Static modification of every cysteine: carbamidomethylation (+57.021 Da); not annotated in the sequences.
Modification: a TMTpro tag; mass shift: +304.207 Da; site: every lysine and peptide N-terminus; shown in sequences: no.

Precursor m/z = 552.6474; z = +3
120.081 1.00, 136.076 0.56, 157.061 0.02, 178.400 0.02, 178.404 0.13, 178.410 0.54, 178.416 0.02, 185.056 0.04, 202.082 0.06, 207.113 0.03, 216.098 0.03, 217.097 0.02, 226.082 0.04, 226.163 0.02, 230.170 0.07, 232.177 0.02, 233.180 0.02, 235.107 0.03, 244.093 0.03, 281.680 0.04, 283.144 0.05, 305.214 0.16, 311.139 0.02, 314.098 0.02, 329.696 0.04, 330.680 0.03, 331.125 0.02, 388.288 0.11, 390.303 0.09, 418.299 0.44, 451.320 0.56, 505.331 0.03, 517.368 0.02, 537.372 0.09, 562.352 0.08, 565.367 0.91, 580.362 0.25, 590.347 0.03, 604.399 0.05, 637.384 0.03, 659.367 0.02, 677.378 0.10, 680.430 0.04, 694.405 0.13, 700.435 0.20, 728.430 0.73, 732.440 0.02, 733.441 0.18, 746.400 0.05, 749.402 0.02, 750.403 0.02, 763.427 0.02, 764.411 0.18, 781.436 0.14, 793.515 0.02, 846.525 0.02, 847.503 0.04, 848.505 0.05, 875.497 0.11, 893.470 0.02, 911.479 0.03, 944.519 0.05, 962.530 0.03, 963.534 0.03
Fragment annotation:
451.320	y1 +K
226.163	y1^2+
580.362	y2 +E
694.405	y3 +N
781.436	y4 +S
418.299	b1 +L
565.367	b2 +F
728.430	b3 +Y
875.497	b4 +F
962.530	b5 +S
562.352	y2-18
281.680	y2-18^2+
677.378	y3-17
763.427	y4-18
764.411	y4-17
911.479	y5-17
944.519	b5-18
390.303	a1
537.372	a2
700.435	a3
847.503	a4
202.082	internal SN
207.113	internal FS-28
216.098	internal NE-28
217.097	internal FS-18
226.082	internal NE-18
235.107	internal FS
244.093	internal NE
283.144	internal FY-28
311.139	internal FY
331.125	internal SNE
120.081	imm F
136.076	imm Y
305.214	intact tag
963.534	b5 13C
Match: LFYFSNEK [99%]
Mods: only the fixed ones
Monoisotopic mass: 1654.9216 Da
Precursor mass error: -0.7 ppm
Share of listed intensity explained: 79%
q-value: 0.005
Protein: Translocating chain-associated membrane protein 1 (TRAM1, Q15629)
Location: 238-245
Neutral mass: 1654.920 Da
Order taken from the database: none

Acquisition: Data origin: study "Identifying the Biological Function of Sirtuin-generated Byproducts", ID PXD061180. The biological material was derived from Homo sapiens. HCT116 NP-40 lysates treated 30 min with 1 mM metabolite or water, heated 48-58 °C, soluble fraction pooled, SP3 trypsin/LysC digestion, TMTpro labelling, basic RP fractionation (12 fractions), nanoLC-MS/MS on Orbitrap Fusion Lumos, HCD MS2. The sample: strain: HCT116; material: cell lysate; extract: soluble fraction after 48-58 °C heat gradient; multiplexed treatments: water control, O-acetyl-ADP-ribose, ADP-ribose, nicotinamide, NAD, AMP (1 mM each). enzyme=trypsin. These are HCD spectra acquired on Orbitrap Fusion Lumos.